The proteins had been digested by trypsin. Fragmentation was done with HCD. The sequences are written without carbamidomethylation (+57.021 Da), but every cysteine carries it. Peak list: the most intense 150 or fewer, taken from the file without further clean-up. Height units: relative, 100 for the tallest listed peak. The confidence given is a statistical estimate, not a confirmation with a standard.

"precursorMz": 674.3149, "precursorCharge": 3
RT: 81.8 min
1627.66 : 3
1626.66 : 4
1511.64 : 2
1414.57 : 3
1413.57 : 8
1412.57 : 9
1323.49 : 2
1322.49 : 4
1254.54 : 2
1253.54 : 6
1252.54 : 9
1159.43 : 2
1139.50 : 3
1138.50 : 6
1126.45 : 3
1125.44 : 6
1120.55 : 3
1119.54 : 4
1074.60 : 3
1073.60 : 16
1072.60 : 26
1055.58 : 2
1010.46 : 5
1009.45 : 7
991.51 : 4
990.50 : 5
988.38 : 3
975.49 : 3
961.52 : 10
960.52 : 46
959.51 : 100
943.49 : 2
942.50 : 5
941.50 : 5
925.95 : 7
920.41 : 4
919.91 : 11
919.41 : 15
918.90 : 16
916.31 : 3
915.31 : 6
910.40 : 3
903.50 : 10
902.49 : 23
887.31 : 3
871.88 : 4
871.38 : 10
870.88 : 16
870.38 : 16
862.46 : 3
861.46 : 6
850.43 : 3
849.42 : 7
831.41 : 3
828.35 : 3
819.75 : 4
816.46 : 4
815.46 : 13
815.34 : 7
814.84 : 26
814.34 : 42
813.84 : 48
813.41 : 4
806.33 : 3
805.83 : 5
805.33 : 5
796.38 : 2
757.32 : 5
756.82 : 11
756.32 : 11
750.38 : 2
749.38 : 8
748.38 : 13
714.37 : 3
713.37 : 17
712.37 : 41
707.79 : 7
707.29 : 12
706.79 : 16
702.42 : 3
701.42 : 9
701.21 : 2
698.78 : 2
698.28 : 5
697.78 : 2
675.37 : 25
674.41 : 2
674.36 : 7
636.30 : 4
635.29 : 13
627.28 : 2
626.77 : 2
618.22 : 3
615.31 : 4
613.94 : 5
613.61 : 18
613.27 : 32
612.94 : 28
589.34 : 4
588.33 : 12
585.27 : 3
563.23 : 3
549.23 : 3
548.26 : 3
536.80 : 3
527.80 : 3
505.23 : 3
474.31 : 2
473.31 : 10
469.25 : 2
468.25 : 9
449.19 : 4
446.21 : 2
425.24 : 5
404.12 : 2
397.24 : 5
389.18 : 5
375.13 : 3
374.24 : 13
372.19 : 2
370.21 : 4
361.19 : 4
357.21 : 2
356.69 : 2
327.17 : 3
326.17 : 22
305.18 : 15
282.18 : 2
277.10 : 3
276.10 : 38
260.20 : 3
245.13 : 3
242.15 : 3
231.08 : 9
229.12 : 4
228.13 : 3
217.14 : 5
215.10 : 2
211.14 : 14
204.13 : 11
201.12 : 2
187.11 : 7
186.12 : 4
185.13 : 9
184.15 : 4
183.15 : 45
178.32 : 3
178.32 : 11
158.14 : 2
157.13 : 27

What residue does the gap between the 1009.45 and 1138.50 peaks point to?
The gap is 129.05, which matches glutamate (E), residue mass 129.04.

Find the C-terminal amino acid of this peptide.
The residue is lysine (K).

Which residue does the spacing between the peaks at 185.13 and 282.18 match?
Difference 97.05, in line with proline (P) (residue mass 97.05).

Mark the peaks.
204.13: y2
305.18: y3
468.25: y4
615.31: y5
712.37: y6
356.69: y6(2+)
849.42: y7
1009.45: y8
505.23: y8(2+)
1138.50: y9
1252.54: y10
626.77: y10(2+)
1412.57: y11
706.79: y11(2+)
1511.64: y12
756.32: y12(2+)
1626.66: y13
813.84: y13(2+)
870.38: y14(2+)
918.90: y15(2+)
612.94: y15(3+)
185.13: b2
282.18: b3
186.12: y2-H2O
187.11: y2-NH3
831.41: y7-H2O
697.78: y11-H2O(2+)
698.28: y11-NH3(2+)
805.33: y13-NH3(2+)
910.40: y15-NH3(2+)
157.13: a2
326.17: int(PID)
375.13: int(DVC)
404.12: int(CNE)
425.24: int(PIDV)
585.27: int(PIDVC)
158.14: a2 13C
327.17: int(PID) 13C
469.25: y4 13C
613.27: y15(3+) 13C
613.61: y15(3+) 13C2
613.94: y15(3+) 13C3
627.28: y10(2+) 13C
698.78: y11-NH3(2+) 13C
707.29: y11(2+) 13C
707.79: y11(2+) 13C2
713.37: y6 13C
714.37: y6 13C2
756.82: y12(2+) 13C
757.32: y12(2+) 13C2
805.83: y13-NH3(2+) 13C
806.33: y13-NH3(2+) 13C2
814.34: y13(2+) 13C
814.84: y13(2+) 13C2
815.34: y13(2+) 13C3
850.43: y7 13C
870.88: y14(2+) 13C
871.38: y14(2+) 13C2
871.88: y14(2+) 13C3
919.41: y15(2+) 13C
919.91: y15(2+) 13C2
920.41: y15(2+) 13C3
1010.46: y8 13C
1139.50: y9 13C
1253.54: y10 13C
1254.54: y10 13C2
1413.57: y11 13C
1414.57: y11 13C2
1627.66: y13 13C

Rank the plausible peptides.
ALPIDVCNECHPFYTGK
Chance of being right: 99%
Looks chimeric with: SGMLGSNLDVNLK [z=2] - y2 260.20, b3 276.10, y3 374.24, b4 389.18, b5 446.21, y4 473.31, y5 588.33, y6 701.42, y7 815.46, y8 902.49, y9 959.51, y10 1072.60